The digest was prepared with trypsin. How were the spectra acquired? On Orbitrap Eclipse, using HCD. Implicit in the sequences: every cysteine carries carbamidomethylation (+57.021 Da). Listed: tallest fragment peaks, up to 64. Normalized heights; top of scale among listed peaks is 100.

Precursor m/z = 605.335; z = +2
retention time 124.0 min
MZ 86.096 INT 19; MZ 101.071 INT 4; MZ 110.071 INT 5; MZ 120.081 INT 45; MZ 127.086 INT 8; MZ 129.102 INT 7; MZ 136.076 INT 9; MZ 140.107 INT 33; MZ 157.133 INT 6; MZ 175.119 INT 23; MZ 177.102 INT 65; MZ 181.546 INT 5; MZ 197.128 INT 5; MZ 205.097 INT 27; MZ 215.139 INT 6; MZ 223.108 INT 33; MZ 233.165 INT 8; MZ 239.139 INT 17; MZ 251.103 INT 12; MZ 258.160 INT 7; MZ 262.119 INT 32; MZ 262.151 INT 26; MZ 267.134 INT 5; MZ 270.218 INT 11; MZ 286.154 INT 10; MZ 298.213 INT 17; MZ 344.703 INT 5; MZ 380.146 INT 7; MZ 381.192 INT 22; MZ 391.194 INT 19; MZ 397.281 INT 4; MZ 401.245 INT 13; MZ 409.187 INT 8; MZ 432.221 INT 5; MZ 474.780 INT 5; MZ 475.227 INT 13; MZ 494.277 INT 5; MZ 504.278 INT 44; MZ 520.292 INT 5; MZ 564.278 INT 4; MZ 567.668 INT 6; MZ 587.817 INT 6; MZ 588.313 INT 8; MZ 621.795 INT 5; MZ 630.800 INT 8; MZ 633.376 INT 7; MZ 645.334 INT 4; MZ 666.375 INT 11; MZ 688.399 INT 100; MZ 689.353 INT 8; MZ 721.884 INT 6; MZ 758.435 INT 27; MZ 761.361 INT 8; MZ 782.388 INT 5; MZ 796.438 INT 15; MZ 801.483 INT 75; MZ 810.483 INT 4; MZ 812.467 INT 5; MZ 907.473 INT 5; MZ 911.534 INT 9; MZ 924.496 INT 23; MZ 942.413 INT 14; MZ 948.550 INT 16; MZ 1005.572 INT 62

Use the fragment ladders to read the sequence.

At charge 2+, a precursor m/z of 605.335 gives a neutral mass of 1208.655 Da.

y series (read from the C-terminus; start 19.018, water plus a proton):
y1 175.119: +156.101 = R
y2 262.151: +87.032 = S
y3 391.194: +129.043 = E
y4 504.278: +113.084 = L/I
y(n) 688.399: +184.121 = perhaps A + L/I (order unknown)
y(n) 801.483: +113.084 = L/I
y(n) 948.550: +147.067 = F
y(n) 1005.572: +57.022 = G
Last y -> MH+ (whole peptide): 204.09 = perhaps F + G (order unknown)

b series, read from the N-terminus, starting from a proton (1.007):
b2 205.097: +204.090 = perhaps F + G (order unknown)
b3 262.119: +57.022 = G
b4 409.187: +147.068 = F

So far the sequence reads <gap 204.090>GFL<gap 184.121>LESR, with masses in place of the unread parts. Leu and Ile weigh the same, so both are written L.

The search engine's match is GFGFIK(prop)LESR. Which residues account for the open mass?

204.090 Da is GF, whose residues add up to 204.090.
184.121 Da is K(prop), whose residues add up to 184.121.
The peptide's calculated mass is 1208.655 Da.

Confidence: 90%
Peak identities:
86.096,L/I immonium
120.081,F immonium
175.119,y1
177.102,a2
205.097,b2
262.119,b3
262.151,y2
270.218,internal-IK(prop)-CO
298.213,internal-IK(prop)
344.703,y5^2+
381.192,a4
391.194,y3
401.245,y6^2+
409.187,b4
474.780,y7^2+
504.278,y4
688.399,y5
801.483,y6
948.550,y7
1005.572,y8